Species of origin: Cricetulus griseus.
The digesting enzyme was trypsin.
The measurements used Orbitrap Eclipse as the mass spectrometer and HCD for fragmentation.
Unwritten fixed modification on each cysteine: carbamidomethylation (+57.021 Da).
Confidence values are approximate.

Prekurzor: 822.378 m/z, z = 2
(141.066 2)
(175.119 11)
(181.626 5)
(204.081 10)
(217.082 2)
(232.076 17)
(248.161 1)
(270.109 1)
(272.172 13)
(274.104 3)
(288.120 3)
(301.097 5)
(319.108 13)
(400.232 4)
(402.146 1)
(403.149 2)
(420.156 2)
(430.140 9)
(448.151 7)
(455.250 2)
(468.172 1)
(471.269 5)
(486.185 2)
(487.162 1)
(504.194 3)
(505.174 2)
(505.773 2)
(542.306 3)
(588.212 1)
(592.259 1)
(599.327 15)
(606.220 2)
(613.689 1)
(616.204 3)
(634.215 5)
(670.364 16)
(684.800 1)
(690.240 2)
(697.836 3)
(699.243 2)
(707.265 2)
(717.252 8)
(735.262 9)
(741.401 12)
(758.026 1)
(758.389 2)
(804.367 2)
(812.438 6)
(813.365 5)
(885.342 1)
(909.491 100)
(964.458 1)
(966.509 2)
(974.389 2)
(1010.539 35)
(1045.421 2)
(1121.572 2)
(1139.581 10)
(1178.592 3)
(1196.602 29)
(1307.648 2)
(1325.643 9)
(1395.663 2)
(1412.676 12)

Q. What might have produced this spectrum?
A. CASEGETPAAAGAAQPR
Certainty: 99%

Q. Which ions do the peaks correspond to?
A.
y1	175.119
a2	204.081
internal SE	217.082
b2	232.076
internal ASE-H2O	270.109
y2	272.172
internal SEG	274.104
internal ASE	288.120
b3-H2O	301.097
b3	319.108
y3	400.232
internal SEGE	403.149
a4	420.156
b4-H2O	430.140
b4	448.151
y10²⁺	455.250
y4	471.269
b5-H2O	487.162
b5	505.174
y11²⁺	505.773
y5	542.306
y6	599.327
a6	606.220
b6-H2O	616.204
b6	634.215
y7	670.364
y15-H2O²⁺	697.836
a7	707.265
b7-H2O	717.252
b7	735.262
y8	741.401
y9	812.438
prec-H2O²⁺	813.365
b9-H2O	885.342
y10	909.491
b10	974.389
y11	1010.539
b11	1045.421
y12-H2O	1121.572
y12	1139.581
y13-H2O	1178.592
y13	1196.602
y14	1325.643
y15-NH3	1395.663
y15	1412.676